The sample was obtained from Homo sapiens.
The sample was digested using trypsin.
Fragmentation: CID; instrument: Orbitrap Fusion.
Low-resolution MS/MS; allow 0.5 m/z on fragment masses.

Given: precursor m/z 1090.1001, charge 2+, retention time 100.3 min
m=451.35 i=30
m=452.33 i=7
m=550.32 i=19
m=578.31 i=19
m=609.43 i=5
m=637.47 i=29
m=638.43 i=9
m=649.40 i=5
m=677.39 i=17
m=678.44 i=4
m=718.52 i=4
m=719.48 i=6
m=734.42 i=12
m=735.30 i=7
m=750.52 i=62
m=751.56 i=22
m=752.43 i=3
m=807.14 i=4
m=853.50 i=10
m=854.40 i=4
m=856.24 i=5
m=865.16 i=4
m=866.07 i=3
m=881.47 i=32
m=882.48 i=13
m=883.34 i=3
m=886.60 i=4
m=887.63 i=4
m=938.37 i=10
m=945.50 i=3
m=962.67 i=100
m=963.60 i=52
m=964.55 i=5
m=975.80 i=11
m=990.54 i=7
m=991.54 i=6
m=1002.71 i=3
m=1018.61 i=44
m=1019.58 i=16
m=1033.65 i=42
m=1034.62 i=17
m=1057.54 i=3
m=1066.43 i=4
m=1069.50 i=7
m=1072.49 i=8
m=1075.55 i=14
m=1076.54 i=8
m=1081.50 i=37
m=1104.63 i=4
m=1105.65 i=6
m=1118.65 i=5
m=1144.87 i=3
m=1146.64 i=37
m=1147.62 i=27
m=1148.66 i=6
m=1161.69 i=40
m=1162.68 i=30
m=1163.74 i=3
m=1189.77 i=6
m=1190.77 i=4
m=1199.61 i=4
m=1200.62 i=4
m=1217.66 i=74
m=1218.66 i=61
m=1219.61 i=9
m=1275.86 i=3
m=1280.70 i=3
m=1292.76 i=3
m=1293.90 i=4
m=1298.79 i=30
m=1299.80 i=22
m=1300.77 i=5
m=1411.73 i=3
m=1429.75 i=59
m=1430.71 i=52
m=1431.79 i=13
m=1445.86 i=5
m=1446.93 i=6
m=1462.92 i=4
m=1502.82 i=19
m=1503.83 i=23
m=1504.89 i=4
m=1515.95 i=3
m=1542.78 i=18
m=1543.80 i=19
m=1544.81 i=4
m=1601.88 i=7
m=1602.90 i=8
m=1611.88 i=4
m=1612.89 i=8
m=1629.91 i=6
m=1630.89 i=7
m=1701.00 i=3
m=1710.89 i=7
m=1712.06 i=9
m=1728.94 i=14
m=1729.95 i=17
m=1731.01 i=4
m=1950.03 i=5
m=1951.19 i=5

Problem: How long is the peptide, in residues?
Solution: It contains 16 residues.

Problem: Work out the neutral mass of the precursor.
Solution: 2178.186 Da, from (m/z − 1.00728) × 2.

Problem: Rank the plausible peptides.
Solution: [+304.2071]-GSEVGFHGAAPDISVK[+304.2071]
Confidence in the match: 99%

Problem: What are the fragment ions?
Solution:
451.35  y(1)
637.47  y(3)
750.52  y(4)
962.67  y(6)
1033.65  y(7)
1104.63  y(8)
1161.69  y(9)
1298.79  y(10)
1445.86  y(11)
1502.82  y(12)
578.31  b(3)
677.39  b(4)
734.42  b(5)
881.47  b(6)
1018.61  b(7)
1075.55  b(8)
1146.64  b(9)
1217.66  b(10)
1429.75  b(12)
1542.78  b(13)
1629.91  b(14)
1728.94  b(15)
945.50  y(6)-NH3
1280.70  y(10)-H2O
1057.54  b(8)-H2O
1199.61  b(10)-H2O
1411.73  b(12)-H2O
1611.88  b(14)-H2O
1710.89  b(15)-H2O
649.40  a(4)
853.50  a(6)
990.54  a(7)
1118.65  a(9)
1701.00  a(15)
550.32  a(3) or y(2)
1081.50  prec-H2O++
452.33  y(1) isotope
638.43  y(3) isotope
678.44  b(4) isotope
735.30  b(5) isotope
751.56  y(4) isotope
882.48  b(6) isotope
963.60  y(6) isotope
1019.58  b(7) isotope
1034.62  y(7) isotope
1076.54  b(8) isotope
1147.62  b(9) isotope
1162.68  y(9) isotope
1218.66  b(10) isotope
1299.80  y(10) isotope
1430.71  b(12) isotope
1543.80  b(13) isotope
1630.89  b(14) isotope
1712.06  b(15)-H2O isotope
1729.95  b(15) isotope